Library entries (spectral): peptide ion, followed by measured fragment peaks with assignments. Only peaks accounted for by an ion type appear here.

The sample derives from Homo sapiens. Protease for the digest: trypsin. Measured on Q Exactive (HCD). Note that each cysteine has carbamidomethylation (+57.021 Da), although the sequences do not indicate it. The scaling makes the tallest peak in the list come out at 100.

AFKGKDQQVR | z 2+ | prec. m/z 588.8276
-----
1002.535(2%) "b9",
958.540(27%) "y8",
941.518(2%) "y8-NH3",
903.464(1%) "b8",
830.445(100%) "y7",
813.420(4%) "y7-NH3",
773.424(13%) "y6",
647.348(4%) "b6",
645.329(22%) "y5",
629.339(2%) "b6-H2O",
580.313(6%) "precursor-NH3²⁺",
579.820(5%) "precursor-H2O²⁺",
553.307(18%) "y9²⁺",
544.798(1%) "y9-NH3²⁺",
532.323(2%) "b5",
530.303(21%) "y4",
479.774(58%) "y8²⁺",
471.261(8%) "y8-NH3²⁺",
470.768(2%) "y8-H2O²⁺",
429.245(2%) "KGKD internal",
415.726(5%) "y7²⁺",
404.228(5%) "b4",
402.245(2%) "y3",
387.215(2%) "y6²⁺",
386.217(2%) "b4-H2O",
347.208(1%) "b3",
314.218(3%) "KGK internal",
276.170(8%) "FK internal",
274.187(2%) "y2",
219.113(4%) "b2",
191.118(20%) "a2",
186.123(2%) "KG internal",
175.119(10%) "y1",
120.081(10%) "Imm-F"
-----
Reliability: 0.99